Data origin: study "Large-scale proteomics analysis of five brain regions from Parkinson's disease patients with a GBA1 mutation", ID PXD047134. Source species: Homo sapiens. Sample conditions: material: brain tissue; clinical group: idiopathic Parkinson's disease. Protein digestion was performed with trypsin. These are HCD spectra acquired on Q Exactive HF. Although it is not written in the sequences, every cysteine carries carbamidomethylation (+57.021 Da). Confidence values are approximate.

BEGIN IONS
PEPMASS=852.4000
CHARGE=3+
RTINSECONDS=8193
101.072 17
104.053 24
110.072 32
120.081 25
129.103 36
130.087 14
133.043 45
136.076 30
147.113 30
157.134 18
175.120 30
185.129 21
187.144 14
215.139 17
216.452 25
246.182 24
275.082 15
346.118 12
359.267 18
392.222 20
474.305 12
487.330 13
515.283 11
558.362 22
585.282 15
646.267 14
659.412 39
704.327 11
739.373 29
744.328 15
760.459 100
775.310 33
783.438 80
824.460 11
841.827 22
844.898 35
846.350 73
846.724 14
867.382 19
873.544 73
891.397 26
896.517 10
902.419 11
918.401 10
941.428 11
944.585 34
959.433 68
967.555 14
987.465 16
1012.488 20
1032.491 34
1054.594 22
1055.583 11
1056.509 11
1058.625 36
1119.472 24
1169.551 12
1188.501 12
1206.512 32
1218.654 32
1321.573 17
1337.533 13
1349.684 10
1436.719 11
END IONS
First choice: KTDDDAEAICSMCNALTTAQIVK
Probability correct: 0.99
Close rivals: none
PTMs: only the fixed ones
Error: +2.7 ppm
Backbone bonds with an ion: 17 of 22
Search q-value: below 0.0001
Source protein: Unconventional myosin-Va (MYO5A, Q9Y4I1)
Precursor neutral mass: 2554.178 Da
Stretches of unproven order: K1-A6
Fragment ions:
101.072  imm Q
104.053  imm M
129.103  y1-H2O
130.087  y1-NH3
133.043  imm C(cam)
147.113  y1
157.134  int AI-CO
185.129  int AI
187.144  int LT-CO
215.139  int LT
246.182  y2
275.082  int CN
346.118  int CNA
359.267  y3
487.330  y4
558.362  y5
646.267  b6
659.412  y6
760.459  y7
775.310  b7
841.827  b15++
846.350  b8
846.724  parent-NH3+++
873.544  y8
941.428  b9-H2O
944.585  y9
959.433  b9
1058.625  y10
1119.472  b10
1188.501  b11-H2O
1206.512  b11
1218.654  y11
1337.533  b12
1349.684  y12
1436.719  y13